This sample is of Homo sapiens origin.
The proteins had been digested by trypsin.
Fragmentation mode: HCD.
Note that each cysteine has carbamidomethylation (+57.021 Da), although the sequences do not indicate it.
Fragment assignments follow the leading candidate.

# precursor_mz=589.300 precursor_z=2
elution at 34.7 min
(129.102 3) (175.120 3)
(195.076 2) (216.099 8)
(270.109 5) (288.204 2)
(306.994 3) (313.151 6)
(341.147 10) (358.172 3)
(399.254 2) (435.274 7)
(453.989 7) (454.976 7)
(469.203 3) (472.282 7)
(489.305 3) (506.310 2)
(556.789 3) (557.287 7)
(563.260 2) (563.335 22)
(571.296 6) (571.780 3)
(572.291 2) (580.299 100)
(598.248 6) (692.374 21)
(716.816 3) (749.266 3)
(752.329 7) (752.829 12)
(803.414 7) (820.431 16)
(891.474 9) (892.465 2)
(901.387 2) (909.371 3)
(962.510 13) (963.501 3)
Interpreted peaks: 175.120 is y1 +R, 288.204 is y2 +L, 435.274 is y3 +F, 506.310 is y4 +A, 563.335 is y5 +G, 692.374 is y6 +Q[+0.9840], 820.431 is y7 +Q, 891.474 is y8 +A, 962.510 is y9 +A, 216.099 is b2 +QS, 358.172 is b4 +AA, 803.414 is y7-17, 270.109 is b3-17, 341.147 is b4-17, 469.203 is b5-17, 598.248 is b6-17, 580.299 is prec-18^2+
Putative IDs: {"QSAAQQ[+0.9840]GAFLR": "90%"}
Mods: deamidation on Q6 | Elemental formula: C50H80N16O17 | Intensity explained: 71% | Backbone bonds with an ion: 9 of 10 | Protein match: Trafficking protein particle complex subunit 8 (TRAPPC8, Q9Y2L5) | Order taken from the database: Q1-S2